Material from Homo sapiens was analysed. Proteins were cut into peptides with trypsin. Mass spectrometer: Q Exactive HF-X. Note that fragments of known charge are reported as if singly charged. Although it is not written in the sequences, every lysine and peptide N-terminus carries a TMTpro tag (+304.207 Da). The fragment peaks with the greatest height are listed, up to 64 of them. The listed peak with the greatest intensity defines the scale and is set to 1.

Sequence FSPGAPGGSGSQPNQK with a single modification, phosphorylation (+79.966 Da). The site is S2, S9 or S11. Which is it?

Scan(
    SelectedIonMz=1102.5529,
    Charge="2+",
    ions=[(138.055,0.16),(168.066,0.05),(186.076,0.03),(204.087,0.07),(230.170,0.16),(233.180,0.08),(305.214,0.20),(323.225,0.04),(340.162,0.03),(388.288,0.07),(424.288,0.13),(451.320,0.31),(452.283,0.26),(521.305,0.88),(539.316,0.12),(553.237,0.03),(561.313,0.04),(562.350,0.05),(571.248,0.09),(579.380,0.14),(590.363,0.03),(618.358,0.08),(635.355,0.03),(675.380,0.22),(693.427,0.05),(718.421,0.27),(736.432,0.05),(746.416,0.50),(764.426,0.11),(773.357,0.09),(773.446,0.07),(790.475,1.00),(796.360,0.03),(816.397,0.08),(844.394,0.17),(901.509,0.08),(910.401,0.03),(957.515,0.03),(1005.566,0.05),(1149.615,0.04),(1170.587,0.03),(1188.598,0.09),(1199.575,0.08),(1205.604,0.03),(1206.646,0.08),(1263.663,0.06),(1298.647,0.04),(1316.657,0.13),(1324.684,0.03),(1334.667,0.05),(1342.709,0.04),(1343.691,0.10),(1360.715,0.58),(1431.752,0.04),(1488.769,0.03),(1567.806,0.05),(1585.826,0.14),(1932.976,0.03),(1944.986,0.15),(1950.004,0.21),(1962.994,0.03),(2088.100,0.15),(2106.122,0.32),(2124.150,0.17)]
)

S2 accounts for b5 at 844.394, y11 at 1360.715 and y14 at 1585.826, which S9 cannot do. Evidence: b5 at 844.394, y11 at 1360.715 and y14 at 1585.826. Fits S2. Does not fit S11. The modification is on S2: FS(+79.97)PGAPGGSGSQPNQK.

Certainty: almost certain, 99%
Assignments: 451.320 y1; 579.380 y2; 693.427 y3; 790.475 y4; 1005.566 y6; 1149.615 y8; 1206.646 y9; 1263.663 y10; 1360.715 y11; 1431.752 y12; 1488.769 y13; 1585.826 y14; 452.283 b1; 773.357 b4; 844.394 b5; 562.350 y2-NH3; 773.446 y4-NH3; 901.509 y5-NH3; 1342.709 y11-H2O; 1343.691 y11-NH3; 1567.806 y14-H2O; 521.305 b2-H3PO4; 618.358 b3-H3PO4; 675.380 b4-H3PO4; 746.416 b5-H3PO4; 957.515 b8-H3PO4; 1188.598 b11-H3PO4; 1316.657 b12-H3PO4; 424.288 a1; 816.397 a5; 340.162 int. QPN; 305.214 cleaved tag